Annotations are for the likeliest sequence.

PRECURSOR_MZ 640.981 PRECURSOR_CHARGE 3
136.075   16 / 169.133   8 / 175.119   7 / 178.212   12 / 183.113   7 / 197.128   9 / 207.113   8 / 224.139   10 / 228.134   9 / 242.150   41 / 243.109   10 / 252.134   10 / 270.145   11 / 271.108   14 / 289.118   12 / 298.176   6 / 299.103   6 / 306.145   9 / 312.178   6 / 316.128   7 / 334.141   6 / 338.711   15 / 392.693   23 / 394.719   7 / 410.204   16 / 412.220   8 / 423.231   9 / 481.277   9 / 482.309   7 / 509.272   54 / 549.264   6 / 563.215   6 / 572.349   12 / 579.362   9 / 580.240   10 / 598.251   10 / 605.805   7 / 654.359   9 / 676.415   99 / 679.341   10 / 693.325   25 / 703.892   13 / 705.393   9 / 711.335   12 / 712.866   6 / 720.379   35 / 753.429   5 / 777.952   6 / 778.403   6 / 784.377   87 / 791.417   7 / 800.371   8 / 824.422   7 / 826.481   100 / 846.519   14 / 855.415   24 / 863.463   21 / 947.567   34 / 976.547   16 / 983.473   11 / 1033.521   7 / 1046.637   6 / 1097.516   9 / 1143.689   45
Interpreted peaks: 136.075 [imm(Y)], 175.119 [y1], 306.145 [a2], 312.178 [y2], 316.128 [b2-H2O], 334.141 [b2], 392.693 [y6++], 549.264 [y9++], 580.240 [b4-H2O], 598.251 [b4], 605.805 [y10++], 693.325 [b5-H2O], 711.335 [b5], 712.866 [y12++], 720.379 [y6-CH4SO], 784.377 [y6], 791.417 [y7-CH4SO], 824.422 [b6], 855.415 [y7], 983.473 [y8], 1033.521 [y9-CH4SO], 1097.516 [y9]
Peptide matches:
1) (ac)-QYYTLLNQAPDM(ox)LHR: 85%
Modified residues: acetylation on the N-terminus and oxidation on M12; Molecular formula: C85H129N23O26S; Calculated mass: 1919.9200 Da; Explained intensity: 32%; Bonds covered: 10 of 14; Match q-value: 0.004; Precursor neutral mass: 1919.921 Da

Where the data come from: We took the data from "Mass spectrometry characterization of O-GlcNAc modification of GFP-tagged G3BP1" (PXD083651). Organisms in this study: Homo sapiens and Rattus norvegicus. The study asks whether O-GlcNAcylation regulates stress granule formation in cardiomyocytes through the stress granule scaffold G3BP1. EGFP-tagged human G3BP1 was expressed in rat H9c2 cardiac cells, affinity purified, and the gel band was analysed by LC-MS/MS to map O-GlcNAc sites. Sample details: strain: H9c2; material: cardiomyoblast cells, GFP-Trap eluate gel band; genotype: overexpression of human EGFP-G3BP1 (adenovirus); dose: MOI 50; time: 24 h after transduction; medium: DMEM with 10% fetal bovine serum; extract: GFP-Trap pull-down, in-gel trypsin digest; fraction: gel bands a-b (~79 kDa doublet). The proteins were cleaved with trypsin. Fragment spectra were generated by HCD and measured on Orbitrap Fusion Lumos.